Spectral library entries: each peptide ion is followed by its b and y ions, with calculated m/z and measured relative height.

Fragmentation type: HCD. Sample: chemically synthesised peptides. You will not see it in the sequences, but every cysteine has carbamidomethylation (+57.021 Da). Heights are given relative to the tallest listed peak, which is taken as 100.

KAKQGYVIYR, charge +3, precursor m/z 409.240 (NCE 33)
175.1190 42 y1
200.1394 10 b2
226.1368 2 y3²⁺
275.6710 2 y4²⁺
328.2343 2 b3
338.1823 45 y2
357.2027 6 y5²⁺
451.2664 100 y3
513.3143 2 b5
513.7902 4 y8²⁺
549.3087 3 y9²⁺
550.3348 55 y4
676.3777 5 b6
713.3981 11 y5
770.4196 23 y6
775.4461 3 b7
898.4781 19 y7

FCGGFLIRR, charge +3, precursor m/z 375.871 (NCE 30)
175.1190 24 y1
279.1977 3 y4²⁺
308.1064 2 b2
352.7319 3 y5²⁺
381.2427 9 y6²⁺
409.7534 86 y7²⁺
422.1493 3 b4
489.7687 100 y8²⁺
557.3882 2 y4

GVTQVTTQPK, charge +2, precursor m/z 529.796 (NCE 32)
147.1128 7 y1
157.0972 33 b2
244.1656 100 y2
258.1448 16 b3
287.6634 2 y5²⁺
372.2242 7 y3
386.2034 9 b4
401.2269 3 y7²⁺
451.7507 13 y8²⁺
473.2718 18 y4
485.2718 8 b5
574.3195 83 y5
586.3195 2 b6
673.3879 98 y6
801.4465 23 y7
815.4258 1 b8
902.4942 34 y8

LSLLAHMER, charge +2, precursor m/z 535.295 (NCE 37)
175.1190 33 y1
201.1234 35 b2
286.6341 27 y4²⁺
304.1616 7 y2
314.2074 13 b3
322.1527 14 y5²⁺
378.6947 16 y6²⁺
427.2915 2 b4
435.2020 21 y3
478.7527 7 y8²⁺
572.2609 49 y4
643.2980 100 y5
756.3821 66 y6
869.4662 24 y7
956.4982 28 y8

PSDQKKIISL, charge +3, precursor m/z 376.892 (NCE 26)
132.1019 100 y1
185.0921 12 b2
219.1339 63 y2
300.1190 73 b3
332.2180 6 y3
342.6874 9 b6²⁺
399.2294 25 b7²⁺
415.2789 16 y7²⁺
428.1776 7 b4
455.7715 43 b8²⁺
499.2875 67 b9²⁺
516.3084 30 y9²⁺
556.2725 12 b5
573.3970 8 y5
684.3675 10 b6
797.4516 11 b7

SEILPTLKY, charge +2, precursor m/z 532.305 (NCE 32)
182.0812 9 y1
217.0819 100 b2
310.1761 26 y2
311.1840 12 y5²⁺
330.1660 54 b3
423.2602 11 y3
424.2680 2 y7²⁺
443.2500 5 b4
524.3079 6 y4
621.3607 92 y5
641.3505 2 b6
734.4447 32 y6
847.5287 23 y7

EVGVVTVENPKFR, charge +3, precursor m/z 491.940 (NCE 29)
175.1190 3 y1
229.1183 11 b2
286.1397 4 b3
322.1874 3 y2
331.1927 3 y5²⁺
385.2082 2 b4
395.7140 8 y6²⁺
445.2481 24 y7²⁺
495.7720 79 y8²⁺
545.3062 100 y9²⁺
547.3351 16 y4
594.8404 3 y10²⁺
623.3511 34 y11²⁺
661.3780 11 y5
672.8853 1 y12²⁺
790.4206 19 y6
889.4890 10 y7
990.5367 9 y8
1089.6051 2 y9

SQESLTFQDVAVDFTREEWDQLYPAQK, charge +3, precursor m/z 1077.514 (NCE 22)
216.0979 42 b2
345.1405 25 b3
432.1725 17 b4
443.2613 33 y4
545.2566 17 b5
606.3246 8 y5
646.3043 8 b6
963.4550 25 y15²⁺
1012.9893 17 y16²⁺
1048.5078 33 y17²⁺
1155.5555 25 y19²⁺
1219.5848 50 y20²⁺
1293.1190 58 y21²⁺
1343.6428 100 y22²⁺
1394.6405 8 b23²⁺
1400.1848 25 y23²⁺
1443.7009 50 y24²⁺
1508.2222 42 y25²⁺

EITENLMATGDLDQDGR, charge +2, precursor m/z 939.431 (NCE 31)
175.1190 3 y1
232.1404 33 y2
243.1339 9 b2
344.1816 6 b3
347.1674 5 y3
473.2242 3 b4
475.2259 25 y4
524.2387 3 y10²⁺
587.2672 14 b5
590.2529 10 y5
700.3512 21 b6
703.3369 28 y6
818.3639 9 y7
831.3917 2 b7
875.3854 53 y8
902.4288 2 b8
976.4330 70 y9
1047.4701 100 y10
1178.5106 85 y11
1291.5947 20 y12
1405.6376 16 y13

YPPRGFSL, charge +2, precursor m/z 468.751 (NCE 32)
132.1019 7 y1
219.1339 5 y2
261.1234 4 b2
387.2189 40 y7²⁺
579.3250 3 y5
676.3777 100 y6
718.3671 1 b6
773.4304 23 y7
805.3992 1 b7

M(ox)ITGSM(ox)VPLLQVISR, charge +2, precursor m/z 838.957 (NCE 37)
175.1190 5 y1
261.1267 20 b2
262.1510 8 y2
362.1744 9 b3
375.2350 5 y3
419.1959 2 b4
463.2951 2 y8²⁺
474.3035 8 y4
506.2279 1 b5
602.3621 9 y5
653.2633 2 b6
715.4461 7 y6
828.5302 4 y7
925.5829 100 y8
1024.6514 16 y9
1171.6868 3 y10
1258.7188 2 y11
1315.7402 6 y12
1416.7880 5 y13

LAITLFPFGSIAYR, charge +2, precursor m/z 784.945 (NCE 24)
175.1190 1 y1
185.1284 8 b2
298.2125 7 b3
338.1823 1 y2
399.2602 27 b4
409.2194 2 y3
455.7427 4 y8²⁺
512.3442 15 b5
529.2769 7 y9²⁺
609.3355 1 y5
636.3428 1 y11²⁺
659.4127 13 b6
666.3569 3 y6
692.8848 3 y12²⁺
813.4254 3 y7
910.4781 100 y8
1057.5465 49 y9
1170.6306 10 y10
1271.6783 11 y11
1384.7623 1 y12

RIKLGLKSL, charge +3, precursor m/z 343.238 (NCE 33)
132.1019 20 y1
199.6473 2 b3²⁺
219.1339 10 y2
256.1894 28 b4²⁺
270.1924 36 b2
284.7001 3 b5²⁺
341.2421 3 b6²⁺
347.2289 31 y3
398.2874 100 b3
405.2896 24 b7²⁺
448.8056 6 b8²⁺
460.3130 4 y4
511.3715 7 b4
517.3344 19 y5
568.3929 21 b5
630.4185 2 y6
681.4770 31 b6